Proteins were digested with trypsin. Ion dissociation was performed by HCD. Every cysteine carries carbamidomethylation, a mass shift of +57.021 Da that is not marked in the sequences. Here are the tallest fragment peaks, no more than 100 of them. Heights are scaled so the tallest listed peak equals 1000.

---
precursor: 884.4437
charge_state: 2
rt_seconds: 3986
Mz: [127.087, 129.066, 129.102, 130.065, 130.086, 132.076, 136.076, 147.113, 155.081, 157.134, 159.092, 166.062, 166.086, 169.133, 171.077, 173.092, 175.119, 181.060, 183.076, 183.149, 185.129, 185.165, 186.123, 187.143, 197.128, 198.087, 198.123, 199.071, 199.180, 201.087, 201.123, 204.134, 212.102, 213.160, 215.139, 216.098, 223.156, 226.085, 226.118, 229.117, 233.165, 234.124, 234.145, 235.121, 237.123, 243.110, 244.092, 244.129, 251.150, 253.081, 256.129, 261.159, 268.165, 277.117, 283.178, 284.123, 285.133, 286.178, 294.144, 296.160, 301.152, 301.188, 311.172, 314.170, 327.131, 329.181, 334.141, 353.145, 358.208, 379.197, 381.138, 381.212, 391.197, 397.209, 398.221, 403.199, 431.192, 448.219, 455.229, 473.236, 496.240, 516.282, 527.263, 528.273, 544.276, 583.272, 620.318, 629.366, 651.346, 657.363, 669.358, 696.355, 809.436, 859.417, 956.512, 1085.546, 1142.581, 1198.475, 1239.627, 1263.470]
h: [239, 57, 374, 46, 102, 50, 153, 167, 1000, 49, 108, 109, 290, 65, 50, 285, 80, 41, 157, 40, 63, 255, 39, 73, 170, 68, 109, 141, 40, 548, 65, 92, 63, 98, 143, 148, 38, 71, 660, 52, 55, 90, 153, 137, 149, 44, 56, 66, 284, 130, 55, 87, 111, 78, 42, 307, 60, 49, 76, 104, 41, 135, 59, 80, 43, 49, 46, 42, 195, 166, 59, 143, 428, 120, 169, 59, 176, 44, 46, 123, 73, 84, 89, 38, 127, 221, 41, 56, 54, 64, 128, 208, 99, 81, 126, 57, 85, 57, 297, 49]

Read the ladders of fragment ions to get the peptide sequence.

The precursor at m/z 884.4437, charge 2+, has a neutral mass of 1766.873 Da.

y-ion ladder, read starting at the C-terminus, from H2O plus a proton (19.018):
y1 147.113: +128.095 = K
y2 234.145: +87.032 = S
y3 381.212: +147.067 = F
y4 496.240: +115.028 = D
y5 583.272: +87.032 = S
y6 696.355: +113.083 = L/I
y7 809.436: +113.081 = L/I
y8 956.512: +147.076 = F
y9 1085.546: +129.034 = E
y10 1142.581: +57.035 = G
y11 1239.627: +97.046 = P
Gap between the last y ion and the whole peptide (MH+): 528.25 = a gap that this step does not resolve

b series from the N-terminal end, starting value H+ (1.007):
b2 201.087: +200.080 = a gap, perhaps A + E
b3 314.170: +113.083 = L/I

Joining the ladders at b 314.170 and y 1239.627: 215.09 = a gap, perhaps N + T, or Q + S

Result: (200.080 Da)L(215.09 Da)PGEFLLSDFSK, incomplete where a mass is shown. Any L could be I.

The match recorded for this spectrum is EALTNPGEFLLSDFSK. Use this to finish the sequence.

- EA: calculated 200.080, observed 200.080
- TN: calculated 215.091, observed 215.09
Whole peptide: calculated 1766.873 Da, measured 1766.873.

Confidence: 0.99
Peak labels:
- 201.087: b2
- 129.102: y1-H2O
- 284.123: internal-PGE
- 1239.627: y11
- 173.092: a2
- 583.272: y5
- 696.355: y6
- 431.192: internal-PGEF
- 147.113: y1
- 183.076: b2-H2O
- 234.145: y2
- 381.212: y3
- 544.276: internal-PGEFL
- 956.512: y8
- 397.209: b4-H2O
- 296.160: b3-H2O
- 130.086: y1-NH3
- 809.436: y7
- 1142.581: y10
- 314.170: b3
- 496.240: y4
- 657.363: internal-PGEFLL
- 311.172: internal-LTN-H2O
- 1085.546: y9
- 329.181: internal-LTN
- 286.178: a3
- 334.141: internal-GEF
- 620.318: y11++